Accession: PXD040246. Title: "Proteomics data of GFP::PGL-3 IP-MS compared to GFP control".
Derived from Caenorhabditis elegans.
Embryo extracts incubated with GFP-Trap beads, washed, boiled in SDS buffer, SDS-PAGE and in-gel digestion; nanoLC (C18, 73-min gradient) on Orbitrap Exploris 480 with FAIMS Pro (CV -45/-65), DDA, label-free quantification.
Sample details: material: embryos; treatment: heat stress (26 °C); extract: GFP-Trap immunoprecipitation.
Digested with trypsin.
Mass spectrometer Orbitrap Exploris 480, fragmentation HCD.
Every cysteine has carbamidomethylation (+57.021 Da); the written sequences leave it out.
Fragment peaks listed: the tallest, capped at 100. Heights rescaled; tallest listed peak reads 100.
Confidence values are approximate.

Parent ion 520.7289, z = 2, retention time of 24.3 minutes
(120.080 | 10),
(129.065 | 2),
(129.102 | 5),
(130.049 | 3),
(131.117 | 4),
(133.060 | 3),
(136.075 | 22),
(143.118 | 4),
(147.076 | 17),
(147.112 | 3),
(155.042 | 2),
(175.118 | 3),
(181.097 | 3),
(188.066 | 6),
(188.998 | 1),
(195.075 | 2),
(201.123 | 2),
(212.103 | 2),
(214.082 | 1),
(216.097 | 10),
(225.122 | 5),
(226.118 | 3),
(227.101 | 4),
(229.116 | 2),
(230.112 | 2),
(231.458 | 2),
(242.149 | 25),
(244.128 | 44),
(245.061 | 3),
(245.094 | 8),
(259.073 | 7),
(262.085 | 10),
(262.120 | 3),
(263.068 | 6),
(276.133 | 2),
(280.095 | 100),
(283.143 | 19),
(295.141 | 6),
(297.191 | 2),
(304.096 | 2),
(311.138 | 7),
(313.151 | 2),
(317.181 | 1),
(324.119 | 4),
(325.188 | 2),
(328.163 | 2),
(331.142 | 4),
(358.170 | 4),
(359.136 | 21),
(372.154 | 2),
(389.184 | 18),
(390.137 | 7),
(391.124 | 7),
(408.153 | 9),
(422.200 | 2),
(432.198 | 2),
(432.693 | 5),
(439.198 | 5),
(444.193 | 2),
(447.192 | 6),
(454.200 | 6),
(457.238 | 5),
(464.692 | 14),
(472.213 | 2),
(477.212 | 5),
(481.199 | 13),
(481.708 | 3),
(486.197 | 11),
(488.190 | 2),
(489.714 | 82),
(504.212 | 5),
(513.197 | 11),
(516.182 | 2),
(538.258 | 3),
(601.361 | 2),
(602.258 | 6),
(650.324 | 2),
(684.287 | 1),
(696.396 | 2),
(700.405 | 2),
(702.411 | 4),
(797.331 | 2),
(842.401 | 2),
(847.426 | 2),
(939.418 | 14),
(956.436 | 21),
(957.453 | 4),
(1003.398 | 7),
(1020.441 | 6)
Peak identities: 120.080 = Imm-F; 129.065 = y1-H2O; 130.049 = y1-NH3; 136.075 = Imm-Y; 147.076 = y1; 226.118 = y2-H2O; 227.101 = y2-NH3; 244.128 = y2; 283.143 = a2; 311.138 = b2; 358.170 = y3; 359.136 = int. PM(ox)N; 439.198 = b3; 538.258 = y5-CH4SO; 602.258 = y5; 797.331 = b6
Rank 1: YFQPM(ox)NPQ
Conf.: confident
Lower-ranked matches: -
PTMs: oxidation on M5
Calculated monoisotopic mass: 1039.4433 Da
Mass error: -0.1 ppm
Explained intensity: 24%
Protein: RRM domain-containing protein (sup-26, D5MCR4)
Location: 417-424
Order not shown by the fragments: Y1-F2, P4-M5